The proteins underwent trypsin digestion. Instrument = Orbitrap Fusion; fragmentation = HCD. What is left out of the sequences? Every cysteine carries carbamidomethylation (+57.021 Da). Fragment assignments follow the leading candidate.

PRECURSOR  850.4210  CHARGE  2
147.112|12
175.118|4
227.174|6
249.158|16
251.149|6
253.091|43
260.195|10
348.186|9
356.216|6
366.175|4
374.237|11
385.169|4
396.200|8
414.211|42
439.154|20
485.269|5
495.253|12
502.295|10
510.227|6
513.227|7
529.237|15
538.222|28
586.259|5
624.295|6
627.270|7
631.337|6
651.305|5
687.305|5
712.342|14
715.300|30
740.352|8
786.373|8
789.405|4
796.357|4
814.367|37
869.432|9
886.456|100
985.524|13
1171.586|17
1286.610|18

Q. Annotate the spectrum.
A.
mz,ion
147.112,y1 +K
260.195,y2 +L
374.237,y3 +N
502.295,y4 +Q
631.337,y5 +E
789.405,y7 +GT
886.456,y8 +P
985.524,y9 +V
1171.586,y11 +GE
1286.610,y12 +D
712.342,y13^2 +H
414.211,b3 +YLH
529.237,b4 +D
586.259,b5 +G
715.300,b6 +E
814.367,b7 +V
485.269,y4-NH3
869.432,y8-NH3
396.200,b3-H2O
796.357,b7-H2O
249.158,a2
687.305,a6
786.373,a7
251.149,LH internal
253.091,HD internal
366.175,LHD internal
385.169,PGTE internal
439.154,HDGE internal
513.227,PGTEQ internal
627.270,PGTEQN internal

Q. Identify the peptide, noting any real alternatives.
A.
1. YLHDGEVPGTEQNLK (99%)

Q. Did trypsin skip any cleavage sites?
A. Zero missed sites.